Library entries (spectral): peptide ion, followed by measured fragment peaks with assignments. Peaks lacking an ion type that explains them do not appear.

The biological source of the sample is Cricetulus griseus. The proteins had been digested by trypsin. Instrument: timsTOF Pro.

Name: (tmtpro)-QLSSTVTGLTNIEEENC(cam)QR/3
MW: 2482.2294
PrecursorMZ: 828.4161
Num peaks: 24
158.095 67 y1-NH3
175.119 284 y1
433.272 135 b1
546.357 184 b2
577.248 177 y4
615.374 74 b3-H2O
633.392 224 b3
702.413 258 b4-H2O
706.293 156 y5
720.414 263 b4
803.455 693 b5-H2O
821.466 623 b5
835.336 403 y6
902.528 83 b6-H2O
920.535 323 b6
964.376 999 y7
1003.576 108 b7-H2O
1021.578 253 b7
1077.468 67 y8
1078.481 81 y8+i
1078.602 223 b8
1191.503 225 y9
1519.864 155 b12
2021.006 88 b16
Confidence in the match: 0.99

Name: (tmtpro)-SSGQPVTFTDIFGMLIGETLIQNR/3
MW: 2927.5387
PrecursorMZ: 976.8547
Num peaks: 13
120.081 607 immonium F
175.119 215 y1
417.221 89 y3
530.304 96 y4
643.379 204 y5
664.356 999 b4
860.487 450 b6
873.478 188 y7
930.501 930 y8
961.522 463 b7
1043.583 141 y9
1437.757 78 b11
1641.842 448 b13
Confidence in the match: 0.99